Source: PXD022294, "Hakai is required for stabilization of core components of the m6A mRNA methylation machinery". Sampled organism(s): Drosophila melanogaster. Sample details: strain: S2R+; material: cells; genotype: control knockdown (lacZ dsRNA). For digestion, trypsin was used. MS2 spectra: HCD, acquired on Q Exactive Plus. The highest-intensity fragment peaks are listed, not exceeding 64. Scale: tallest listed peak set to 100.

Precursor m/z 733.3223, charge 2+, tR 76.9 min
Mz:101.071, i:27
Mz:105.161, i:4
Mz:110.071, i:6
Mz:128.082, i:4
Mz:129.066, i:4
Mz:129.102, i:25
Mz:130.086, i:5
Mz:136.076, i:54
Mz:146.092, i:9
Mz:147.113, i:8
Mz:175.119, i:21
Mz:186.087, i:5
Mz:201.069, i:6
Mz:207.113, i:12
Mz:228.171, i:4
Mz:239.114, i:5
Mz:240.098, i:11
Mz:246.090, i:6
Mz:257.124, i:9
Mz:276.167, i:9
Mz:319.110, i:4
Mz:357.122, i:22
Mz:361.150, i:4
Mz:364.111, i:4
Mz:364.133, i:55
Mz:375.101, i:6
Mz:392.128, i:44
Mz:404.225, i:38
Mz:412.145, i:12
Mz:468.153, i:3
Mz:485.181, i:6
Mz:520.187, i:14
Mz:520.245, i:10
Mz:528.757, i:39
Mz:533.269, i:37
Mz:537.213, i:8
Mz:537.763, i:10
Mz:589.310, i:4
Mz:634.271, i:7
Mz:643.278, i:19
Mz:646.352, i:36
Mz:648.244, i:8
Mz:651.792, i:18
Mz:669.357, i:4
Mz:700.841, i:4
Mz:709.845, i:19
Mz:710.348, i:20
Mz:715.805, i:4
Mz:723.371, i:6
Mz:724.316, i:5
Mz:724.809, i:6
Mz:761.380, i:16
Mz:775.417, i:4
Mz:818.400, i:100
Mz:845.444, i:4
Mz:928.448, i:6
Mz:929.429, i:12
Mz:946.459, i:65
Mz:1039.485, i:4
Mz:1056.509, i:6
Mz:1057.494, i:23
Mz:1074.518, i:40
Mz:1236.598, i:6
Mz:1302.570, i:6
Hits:
#1 YC(nem)QQGDIEGATR	confident, 99%
Formula: C60H92N18O23S
Share of listed intensity explained: 76%
Bond coverage: 10 of 11
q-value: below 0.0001
Measured neutral mass: 1464.630 Da
Order taken from the database: G9-A10
Annotation:
| m/z | ion |
|---|---|
| 101.071 | immonium Q |
| 129.066 | int. GA |
| 136.076 | immonium Y |
| 175.119 | y1 |
| 186.087 | int. QG |
| 257.124 | int. QQ |
| 276.167 | y2 |
| 357.122 | int. C(nem)Q |
| 364.133 | a2 |
| 392.128 | b2 |
| 404.225 | y4 |
| 485.181 | int. C(nem)QQ |
| 520.187 | b3 |
| 528.757 | y10-18(2+) |
| 533.269 | y5 |
| 537.763 | y10(2+) |
| 643.278 | y11-17(2+) |
| 646.352 | y6 |
| 648.244 | b4 |
| 651.792 | y11(2+) |
| 724.316 | prec-18(2+) |
| 724.809 | prec-17(2+) |
| 761.380 | y7 |
| 818.400 | y8 |
| 928.448 | y9-18 |
| 929.429 | y9-17 |
| 946.459 | y9 |
| 1056.509 | y10-18 |
| 1057.494 | y10-17 |
| 1074.518 | y10 |
| 1302.570 | y11 |